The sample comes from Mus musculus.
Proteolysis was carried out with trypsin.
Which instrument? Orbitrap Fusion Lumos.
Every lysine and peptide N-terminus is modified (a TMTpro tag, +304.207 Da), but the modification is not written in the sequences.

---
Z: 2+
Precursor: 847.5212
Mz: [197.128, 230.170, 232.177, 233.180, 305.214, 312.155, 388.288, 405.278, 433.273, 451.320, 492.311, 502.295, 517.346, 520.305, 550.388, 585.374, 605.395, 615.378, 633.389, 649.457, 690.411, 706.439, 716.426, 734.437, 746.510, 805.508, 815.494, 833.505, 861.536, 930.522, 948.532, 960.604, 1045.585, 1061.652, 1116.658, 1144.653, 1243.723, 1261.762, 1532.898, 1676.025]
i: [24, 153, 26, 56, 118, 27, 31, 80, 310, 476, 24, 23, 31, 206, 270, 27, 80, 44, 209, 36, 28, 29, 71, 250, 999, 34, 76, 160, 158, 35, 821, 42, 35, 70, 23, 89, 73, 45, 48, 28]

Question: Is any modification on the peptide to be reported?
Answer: Nope.

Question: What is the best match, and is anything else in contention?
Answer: QSLTVDPVVK 99%

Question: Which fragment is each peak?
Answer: 451.320 = y1, 550.388 = y2, 649.457 = y3, 746.510 = y4, 861.536 = y5, 960.604 = y6, 1061.652 = y7, 1261.762 = y9, 433.273 = b1, 520.305 = b2, 633.389 = b3, 734.437 = b4, 833.505 = b5, 948.532 = b6, 1045.585 = b7, 1144.653 = b8, 1243.723 = b9, 502.295 = b2-H2O, 615.378 = b3-H2O, 716.426 = b4-H2O, 815.494 = b5-H2O, 930.522 = b6-H2O, 405.278 = a1, 492.311 = a2, 605.395 = a3, 706.439 = a4, 805.508 = a5, 1116.658 = a8, 197.128 = PV internal, 312.155 = VDP internal, 305.214 = tag ion

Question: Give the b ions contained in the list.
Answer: b1, b2, b3, b4, b5, b6, b7, b8 and b9.

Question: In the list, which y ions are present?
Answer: y1, y2, y3, y4, y5, y6, y7 and y9.